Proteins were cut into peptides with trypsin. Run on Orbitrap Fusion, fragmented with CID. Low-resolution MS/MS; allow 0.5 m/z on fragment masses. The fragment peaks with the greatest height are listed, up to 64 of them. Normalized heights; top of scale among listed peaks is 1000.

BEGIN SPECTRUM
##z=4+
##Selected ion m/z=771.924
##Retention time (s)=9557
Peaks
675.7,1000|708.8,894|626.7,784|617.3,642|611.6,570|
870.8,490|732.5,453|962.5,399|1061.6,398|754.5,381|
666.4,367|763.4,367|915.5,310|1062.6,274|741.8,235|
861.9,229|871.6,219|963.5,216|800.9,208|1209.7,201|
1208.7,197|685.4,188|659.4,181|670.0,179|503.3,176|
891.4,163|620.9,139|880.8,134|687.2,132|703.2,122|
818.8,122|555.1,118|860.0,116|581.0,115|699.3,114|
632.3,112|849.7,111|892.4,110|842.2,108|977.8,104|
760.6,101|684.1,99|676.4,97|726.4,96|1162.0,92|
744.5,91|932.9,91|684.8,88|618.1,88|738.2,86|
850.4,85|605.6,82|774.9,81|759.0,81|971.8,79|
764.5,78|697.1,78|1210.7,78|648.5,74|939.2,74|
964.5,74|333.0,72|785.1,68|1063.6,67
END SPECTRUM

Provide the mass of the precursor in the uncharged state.
Evaluating 4 × (m/z − 1.00728) gives 3083.667 Da.

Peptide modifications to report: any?
Yes; a TMT 6/10/11-plex tag on the N-terminus.

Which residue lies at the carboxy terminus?
R, arginine.

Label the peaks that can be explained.
503.3 -> y5 | 632.3 -> y6 +E | 763.4 -> y7 +M | 891.4 -> y8 +Q | 962.5 -> y9 +A | 1061.6 -> y10 +V | 1208.7 -> y11 +F | 759.0 -> y14 2+ +NGH | 555.1 -> b9 2+ | 611.6 -> b10 2+ +L | 741.8 -> b12 2+ +FL | 785.1 -> b13 2+ +S | 842.2 -> b14 2+ +N | 870.8 -> b15 2+ +G | 939.2 -> b16 2+ +H | 626.7 -> b16 3+ | 675.7 -> b17 3+ +F | 708.8 -> b18 3+ +V | 732.5 -> b19 3+ +A | 1162.0 -> b20 2+ +Q | 818.8 -> b21 3+ +M | 880.8 -> b23 3+ +EG | 764.5 -> y7 isotope | 892.4 -> y8 isotope | 963.5 -> y9 isotope | 1062.6 -> y10 isotope

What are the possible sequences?
(+229.16)-LRPGSPSLALFLSNGHFVAQMEGLGTR
Certainty: secure, 99%

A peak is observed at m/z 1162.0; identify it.
The peak at m/z 1162.0 comes from b20 2+, that is, the first 20 residues (LRPGSPSLALFLSNGHFVAQ), charge 2+.